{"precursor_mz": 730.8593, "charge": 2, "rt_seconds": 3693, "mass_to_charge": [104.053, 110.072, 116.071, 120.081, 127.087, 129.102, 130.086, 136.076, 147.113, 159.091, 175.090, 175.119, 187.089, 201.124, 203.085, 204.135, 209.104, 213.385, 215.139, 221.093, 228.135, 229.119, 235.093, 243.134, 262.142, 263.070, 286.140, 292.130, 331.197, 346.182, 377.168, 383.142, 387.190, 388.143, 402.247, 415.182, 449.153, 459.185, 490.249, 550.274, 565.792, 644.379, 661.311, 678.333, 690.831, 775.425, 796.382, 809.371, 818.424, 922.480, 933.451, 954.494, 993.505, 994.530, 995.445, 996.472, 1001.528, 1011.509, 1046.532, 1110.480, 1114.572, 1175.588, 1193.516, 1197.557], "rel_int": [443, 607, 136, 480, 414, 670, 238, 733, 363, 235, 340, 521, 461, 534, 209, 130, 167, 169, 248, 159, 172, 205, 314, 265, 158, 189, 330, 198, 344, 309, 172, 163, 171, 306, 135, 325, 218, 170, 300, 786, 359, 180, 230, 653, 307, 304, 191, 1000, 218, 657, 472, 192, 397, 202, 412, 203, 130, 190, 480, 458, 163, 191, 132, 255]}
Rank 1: GDIEIDTNILDDK [99%]
Modified residues: none
Molecular formula: C61H101N15O26
Theoretical neutral mass: 1459.7042 Da
Bond coverage: 8 of 12
From protein: Glutamate--tRNA ligase (gltX, A0A223V483)
Precursor neutral mass: 1459.704 Da
Residues whose order the peaks leave open: G1-I3, T7-I9
Identified fragments:
y1 +K	147.113
y2 +D	262.142
y3 +D	377.168
y4 +L	490.249
y7 +TNI	818.424
y8 +D	933.451
y9 +I	1046.532
y10 +E	1175.588
b3 +GDI	286.140
b4 +E	415.182
y1-H2O	129.102
y1-NH3	130.086
a4	387.190
Another precursor seems to contribute: AMM[Oxidation]DWMQGFGNR [z=2] - y1 175.119, b2 203.085, y3 346.182, y5 550.274, y6 678.333, y7 809.371, y8 995.445, y9 1110.480

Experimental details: The sample is from Maribacter sp. MAR_2009_72. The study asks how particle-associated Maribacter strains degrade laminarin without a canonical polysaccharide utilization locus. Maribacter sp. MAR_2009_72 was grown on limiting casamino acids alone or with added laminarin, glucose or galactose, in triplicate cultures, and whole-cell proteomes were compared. Sample details: strain: MAR_2009_72 (DSM 29384); material: cells; medium: HaHa_100V with 0.3 g/L casamino acids; treatment: galactose; dose: 2 g/L; time: harvest at OD600 0.25. The proteins were cleaved with trypsin. The spectra come from Q Exactive HF, and fragmentation was by HCD.